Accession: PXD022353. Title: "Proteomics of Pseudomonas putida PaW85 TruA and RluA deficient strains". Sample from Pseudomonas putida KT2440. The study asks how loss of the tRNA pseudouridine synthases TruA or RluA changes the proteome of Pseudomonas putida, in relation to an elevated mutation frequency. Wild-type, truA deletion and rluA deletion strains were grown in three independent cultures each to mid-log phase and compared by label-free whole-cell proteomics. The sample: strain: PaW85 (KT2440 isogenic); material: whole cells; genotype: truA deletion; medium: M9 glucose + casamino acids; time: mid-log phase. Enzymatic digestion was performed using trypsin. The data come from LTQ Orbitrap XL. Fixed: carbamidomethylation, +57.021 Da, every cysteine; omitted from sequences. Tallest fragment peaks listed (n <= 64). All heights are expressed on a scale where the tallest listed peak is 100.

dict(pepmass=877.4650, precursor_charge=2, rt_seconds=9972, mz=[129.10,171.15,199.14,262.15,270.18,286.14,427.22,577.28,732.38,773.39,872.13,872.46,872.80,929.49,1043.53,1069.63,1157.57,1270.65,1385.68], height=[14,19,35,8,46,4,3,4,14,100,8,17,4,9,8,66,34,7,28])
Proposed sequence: VVAVDINNGVPVWESR (99%)
Mods: none
Explained intensity: 75%
Protein match: Outer membrane protein assembly factor BamB (bamB, Q88PJ4)
Position in protein: 203-218
Taxon: Pseudomonas putida
What each peak is: 171.15 a(2), 199.14 b(2), 262.15 y(2), 270.18 b(3), 286.14 int. AVD, 577.28 y(4), 773.39 y(6), 872.46 y(7), 929.49 y(8), 1043.53 y(9), 1157.57 y(10), 1270.65 y(11), 1385.68 y(12)